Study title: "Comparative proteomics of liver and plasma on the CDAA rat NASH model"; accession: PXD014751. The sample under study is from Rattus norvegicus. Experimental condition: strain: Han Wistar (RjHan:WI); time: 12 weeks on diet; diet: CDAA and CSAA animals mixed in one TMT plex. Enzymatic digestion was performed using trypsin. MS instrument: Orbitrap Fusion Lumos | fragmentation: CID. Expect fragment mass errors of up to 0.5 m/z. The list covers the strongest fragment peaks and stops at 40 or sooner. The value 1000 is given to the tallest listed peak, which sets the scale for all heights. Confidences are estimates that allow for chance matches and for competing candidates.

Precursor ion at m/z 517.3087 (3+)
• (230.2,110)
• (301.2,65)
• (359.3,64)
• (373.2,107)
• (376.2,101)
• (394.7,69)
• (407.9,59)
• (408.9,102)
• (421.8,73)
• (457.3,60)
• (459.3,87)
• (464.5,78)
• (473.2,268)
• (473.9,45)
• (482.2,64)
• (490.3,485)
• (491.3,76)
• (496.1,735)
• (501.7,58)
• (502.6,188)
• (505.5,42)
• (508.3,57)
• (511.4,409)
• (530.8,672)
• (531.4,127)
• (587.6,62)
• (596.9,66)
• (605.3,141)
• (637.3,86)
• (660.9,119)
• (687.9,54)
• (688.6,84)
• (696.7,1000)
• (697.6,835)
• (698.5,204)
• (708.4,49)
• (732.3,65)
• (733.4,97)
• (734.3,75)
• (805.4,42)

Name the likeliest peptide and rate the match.
[TMT6plex]-K[TMT6plex]GTAEDGGK[TMT6plex]
ID confidence: firm, 99%

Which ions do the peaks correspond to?
376.2 = y(1) +K[TMT6plex], 490.3 = y(3) +GG, 605.3 = y(4) +D, 805.4 = y(6) +AE, 482.2 = y(8)++ +GT, 373.2 = b(3)++ +[TMT6plex]-K[TMT6plex]GT, 408.9 = b(4)++ +A, 530.8 = b(6)++ +ED, 511.4 = prec-H2O+++, 491.3 = y(3) M+1

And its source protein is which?
B-cell receptor-associated protein (Bcap31, A0A0G2JXK2), residues 193 to 201.

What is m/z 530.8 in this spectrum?
The peak at m/z 530.8 is the ion b(6)++, which here means the first 6 residues (KGTAED), charge 2+.